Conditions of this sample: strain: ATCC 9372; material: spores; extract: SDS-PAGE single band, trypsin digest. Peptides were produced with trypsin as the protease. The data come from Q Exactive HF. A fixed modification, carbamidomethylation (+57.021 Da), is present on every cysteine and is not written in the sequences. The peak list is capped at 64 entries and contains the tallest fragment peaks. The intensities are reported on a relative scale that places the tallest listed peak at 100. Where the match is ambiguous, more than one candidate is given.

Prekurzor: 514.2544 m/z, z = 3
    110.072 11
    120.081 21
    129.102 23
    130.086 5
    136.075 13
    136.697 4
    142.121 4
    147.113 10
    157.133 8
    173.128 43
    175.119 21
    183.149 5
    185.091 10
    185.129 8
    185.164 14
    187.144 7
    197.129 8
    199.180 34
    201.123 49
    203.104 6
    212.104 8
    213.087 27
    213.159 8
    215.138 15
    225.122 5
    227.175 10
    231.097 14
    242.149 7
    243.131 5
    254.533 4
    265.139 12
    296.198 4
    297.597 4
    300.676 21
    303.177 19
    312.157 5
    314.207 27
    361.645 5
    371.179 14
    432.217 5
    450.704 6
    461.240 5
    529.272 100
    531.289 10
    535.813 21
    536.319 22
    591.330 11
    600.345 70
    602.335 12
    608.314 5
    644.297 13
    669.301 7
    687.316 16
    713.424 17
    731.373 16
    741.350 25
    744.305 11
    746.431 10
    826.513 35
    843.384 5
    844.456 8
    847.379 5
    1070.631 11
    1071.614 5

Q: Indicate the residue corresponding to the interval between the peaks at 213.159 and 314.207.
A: Difference 101.048, in line with threonine (T) (residue mass 101.048).

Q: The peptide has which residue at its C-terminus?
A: It is arginine (R).

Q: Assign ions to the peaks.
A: 175.119 y1 +R, 303.177 y2 +Q, 432.217 y3 +E, 529.272 y4 +P, 265.139 y4²⁺, 644.297 y5 +D, 741.350 y6 +P, 371.179 y6²⁺, 213.159 b2 +VL, 314.207 b3 +T, 687.316 b6 +EED, 296.198 b3-H2O, 669.301 b6-H2O, 185.164 a2

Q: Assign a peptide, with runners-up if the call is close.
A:
* VLTEEDLPDPEQR: 99%

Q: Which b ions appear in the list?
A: b2, b3 and b6.

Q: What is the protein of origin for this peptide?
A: Germination protease (gpr, A0ABM5LZ34), residues 285 to 297.

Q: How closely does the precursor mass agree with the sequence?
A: That is an error of -0.2 ppm, since the calculated m/z is 514.2545.